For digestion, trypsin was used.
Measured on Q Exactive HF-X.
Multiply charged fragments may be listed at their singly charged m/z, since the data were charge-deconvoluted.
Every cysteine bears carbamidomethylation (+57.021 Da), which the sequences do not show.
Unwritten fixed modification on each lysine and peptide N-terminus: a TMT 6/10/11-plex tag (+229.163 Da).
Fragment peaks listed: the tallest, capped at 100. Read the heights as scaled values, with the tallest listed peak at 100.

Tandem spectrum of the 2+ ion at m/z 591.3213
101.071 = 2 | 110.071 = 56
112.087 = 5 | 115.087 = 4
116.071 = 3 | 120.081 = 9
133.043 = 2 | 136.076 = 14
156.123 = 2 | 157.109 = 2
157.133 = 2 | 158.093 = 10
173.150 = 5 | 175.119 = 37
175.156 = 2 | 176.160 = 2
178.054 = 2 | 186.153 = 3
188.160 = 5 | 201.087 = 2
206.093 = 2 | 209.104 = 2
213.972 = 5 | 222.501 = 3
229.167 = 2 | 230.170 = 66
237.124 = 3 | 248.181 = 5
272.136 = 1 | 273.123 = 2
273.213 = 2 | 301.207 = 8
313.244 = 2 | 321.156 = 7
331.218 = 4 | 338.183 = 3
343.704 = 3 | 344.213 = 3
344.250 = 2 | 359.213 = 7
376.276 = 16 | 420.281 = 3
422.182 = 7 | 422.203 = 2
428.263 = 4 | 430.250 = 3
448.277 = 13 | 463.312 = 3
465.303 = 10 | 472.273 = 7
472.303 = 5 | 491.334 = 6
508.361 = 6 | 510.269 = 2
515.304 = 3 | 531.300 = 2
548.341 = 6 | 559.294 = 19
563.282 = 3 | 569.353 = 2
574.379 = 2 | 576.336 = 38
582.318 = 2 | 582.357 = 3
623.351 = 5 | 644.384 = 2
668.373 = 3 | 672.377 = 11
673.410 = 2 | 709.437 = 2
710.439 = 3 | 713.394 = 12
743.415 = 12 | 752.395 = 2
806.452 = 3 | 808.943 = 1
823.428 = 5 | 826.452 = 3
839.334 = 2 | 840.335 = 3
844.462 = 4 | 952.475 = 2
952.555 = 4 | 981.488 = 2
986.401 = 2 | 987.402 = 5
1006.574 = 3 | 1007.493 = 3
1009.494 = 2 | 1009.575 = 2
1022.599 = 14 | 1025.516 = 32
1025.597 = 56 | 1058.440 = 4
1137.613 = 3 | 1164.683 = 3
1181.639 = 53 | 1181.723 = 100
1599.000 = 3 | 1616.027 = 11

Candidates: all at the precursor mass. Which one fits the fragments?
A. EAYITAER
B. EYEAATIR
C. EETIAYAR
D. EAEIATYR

D fits best. The number of matched b and y ions is 5 for A, 3 for B, 3 for C and 12 for D.

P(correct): 99%
Peaks accounted for:
imm R-NH3	112.087
imm Y	136.076
y1-H2O	157.109
y1-NH3	158.093
y1	175.119
intact tag	230.170
y2-NH3	321.156
a1	331.218
y2	338.183
b1	359.213
y3-NH3	422.203
b2	430.250
y4	510.269
a3	531.300
b3	559.294
precursor-H2O²⁺	582.318
y5	623.351
a4	644.384
b4	672.377
b5	743.415
y6	752.395
y7	823.428
b6-H2O	826.452
b6	844.462
precursor	1181.639